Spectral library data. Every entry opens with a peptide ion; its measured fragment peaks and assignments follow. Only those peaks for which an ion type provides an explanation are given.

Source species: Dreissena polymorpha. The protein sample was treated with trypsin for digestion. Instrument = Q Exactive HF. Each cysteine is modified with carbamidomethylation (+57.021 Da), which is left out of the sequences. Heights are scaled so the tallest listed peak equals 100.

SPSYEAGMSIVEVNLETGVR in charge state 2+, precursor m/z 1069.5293
Ion at 157.097, int. 19 = a2
Ion at 175.119, int. 24 = y1
Ion at 185.092, int. 25 = b2
Ion at 251.103, int. 6 = int SY
Ion at 254.114, int. 19 = b3-H2O
Ion at 272.126, int. 9 = b3
Ion at 417.179, int. 9 = b4-H2O
Ion at 432.258, int. 18 = y4
Ion at 435.191, int. 7 = b4
Ion at 477.200, int. 21 = int PSYE
Ion at 561.297, int. 7 = y5
Ion at 564.235, int. 20 = b5
Ion at 606.329, int. 9 = y11-NH3²⁺
Ion at 635.273, int. 14 = b6
Ion at 788.438, int. 25 = y7
Ion at 805.320, int. 7 = b8-H2O
Ion at 823.331, int. 6 = b8
Ion at 887.497, int. 31 = y8
Ion at 1016.539, int. 60 = y9
Ion at 1115.605, int. 78 = y10
Ion at 1228.707, int. 40 = y11
Ion at 1315.726, int. 92 = y12
Ion at 1446.761, int. 26 = y13
Ion at 1486.780, int. 6 = y14-NH3
Ion at 1503.783, int. 100 = y14
Ion at 1574.819, int. 65 = y15
Ion at 1703.858, int. 36 = y16
Probability correct: 0.99

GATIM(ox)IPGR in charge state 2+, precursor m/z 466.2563
Ion at 70.066, int. 26 = immonium P
Ion at 74.061, int. 17 = immonium T
Ion at 86.097, int. 100 = immonium L/I
Ion at 101.071, int. 19 = a2
Ion at 104.053, int. 2 = immonium M
Ion at 112.087, int. 3 = immonium R-NH3
Ion at 127.087, int. 9 = int PG-CO
Ion at 129.066, int. 9 = b2
Ion at 155.081, int. 3 = int PG
Ion at 158.092, int. 3 = y1-NH3
Ion at 173.092, int. 6 = int AT
Ion at 175.119, int. 23 = y1
Ion at 187.144, int. 40 = int TI-CO
Ion at 197.128, int. 3 = int TI-H2O
Ion at 212.104, int. 11 = b3-H2O
Ion at 215.139, int. 9 = int TI
Ion at 230.114, int. 17 = b3
Ion at 232.140, int. 3 = y2
Ion at 261.127, int. 4 = int IM(ox)
Ion at 312.165, int. 11 = y3-NH3
Ion at 325.186, int. 4 = b4-H2O
Ion at 329.193, int. 36 = y3
Ion at 362.175, int. 2 = int TIM(ox)
Ion at 442.277, int. 20 = y4
Ion at 525.316, int. 34 = y5-CH4SO
Ion at 589.312, int. 33 = y5
Ion at 603.316, int. 3 = b6
Ion at 638.396, int. 9 = y6-CH4SO
Ion at 702.397, int. 7 = y6
Probability correct: 0.99

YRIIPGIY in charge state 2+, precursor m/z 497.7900
Ion at 70.066, int. 38 = immonium P
Ion at 86.097, int. 100 = immonium L/I
Ion at 127.086, int. 5 = int PG-CO
Ion at 136.076, int. 50 = immonium Y
Ion at 155.081, int. 19 = int PG
Ion at 182.081, int. 57 = y1
Ion at 303.143, int. 6 = b2-NH3
Ion at 320.172, int. 6 = b2
Ion at 350.712, int. 5 = b6²⁺
Ion at 416.225, int. 4 = b3-NH3
Ion at 433.256, int. 5 = b3
Ion at 518.345, int. 7 = a4
Ion at 546.341, int. 15 = b4
Ion at 672.419, int. 19 = a6
Ion at 700.413, int. 67 = b6
Ion at 785.501, int. 55 = a7
Ion at 813.490, int. 6 = b7
Probability correct: 0.99

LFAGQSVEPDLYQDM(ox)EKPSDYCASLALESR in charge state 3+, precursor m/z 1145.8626
Ion at 255.109, int. 3 = int GQS-H2O
Ion at 257.124, int. 15 = int AGQ
Ion at 261.160, int. 42 = b2
Ion at 262.150, int. 23 = y2
Ion at 273.119, int. 6 = int GQS
Ion at 276.134, int. 3 = int FAG
Ion at 332.197, int. 10 = b3
Ion at 344.157, int. 3 = int AGQS
Ion at 389.218, int. 3 = b4
Ion at 391.195, int. 8 = y3
Ion at 404.194, int. 9 = int FAGQ
Ion at 504.277, int. 9 = y4
Ion at 575.316, int. 14 = y5
Ion at 617.290, int. 6 = int PDLYQ
Ion at 688.397, int. 6 = y6
Ion at 732.315, int. 12 = int PDLYQD
Ion at 775.430, int. 10 = y7
Ion at 846.467, int. 9 = y8
Ion at 994.435, int. 3 = y17²⁺
Ion at 1006.494, int. 11 = y9
Ion at 1140.014, int. 6 = y19²⁺
Ion at 1169.561, int. 34 = y10
Ion at 1196.550, int. 10 = y20²⁺
Ion at 1270.586, int. 20 = y22-CH4SO²⁺
Ion at 1271.087, int. 34 = y22-CH4SO²⁺ 13C
Ion at 1284.593, int. 6 = y11
Ion at 1294.079, int. 5 = y22-NH3²⁺
Ion at 1302.583, int. 27 = y22²⁺
Ion at 1335.105, int. 7 = y23-CH4SO²⁺
Ion at 1358.109, int. 7 = y23-H2O²⁺
Ion at 1367.110, int. 5 = y23²⁺
Ion at 1371.610, int. 9 = y12
Ion at 1451.647, int. 7 = y13-NH3
Ion at 1468.675, int. 100 = y13
Ion at 1596.767, int. 16 = y14
Ion at 1725.806, int. 6 = y15
Ion at 1808.854, int. 7 = y16-CH4SO
Ion at 1872.863, int. 3 = y16
Probability correct: 0.99

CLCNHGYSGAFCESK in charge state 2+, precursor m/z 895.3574
Ion at 129.102, int. 66 = y1-H2O
Ion at 130.086, int. 23 = y1-NH3
Ion at 133.043, int. 45 = a1
Ion at 147.113, int. 28 = y1
Ion at 195.089, int. 7 = int HG
Ion at 216.134, int. 29 = y2-H2O
Ion at 234.144, int. 100 = y2
Ion at 246.127, int. 95 = a2
Ion at 274.121, int. 46 = b2
Ion at 275.080, int. 8 = int CN
Ion at 290.079, int. 11 = int CE
Ion at 308.106, int. 9 = int FC
Ion at 345.178, int. 40 = y3-H2O
Ion at 363.188, int. 11 = y3
Ion at 434.152, int. 35 = b3
Ion at 437.148, int. 8 = int FCE
Ion at 523.215, int. 55 = y4
Ion at 548.195, int. 6 = b4
Ion at 621.768, int. 7 = y11²⁺
Ion at 657.259, int. 27 = a5
Ion at 668.234, int. 9 = b5-NH3
Ion at 670.286, int. 41 = y5
Ion at 685.254, int. 36 = b5
Ion at 742.275, int. 27 = b6
Ion at 798.345, int. 21 = y7
Ion at 885.381, int. 38 = y8
Ion at 886.364, int. 11 = parent-H2O²⁺
Ion at 886.847, int. 32 = parent-NH3²⁺
Ion at 905.340, int. 27 = b7
Ion at 1048.437, int. 21 = y9
Ion at 1103.409, int. 11 = b10-NH3
Ion at 1105.453, int. 74 = y10
Ion at 1120.433, int. 57 = b10
Ion at 1242.520, int. 39 = y11
Ion at 1267.495, int. 38 = b11
Ion at 1356.555, int. 11 = y12
Ion at 1427.518, int. 7 = b12
Ion at 1516.608, int. 10 = y13
Ion at 1556.559, int. 23 = b13
Probability correct: 0.99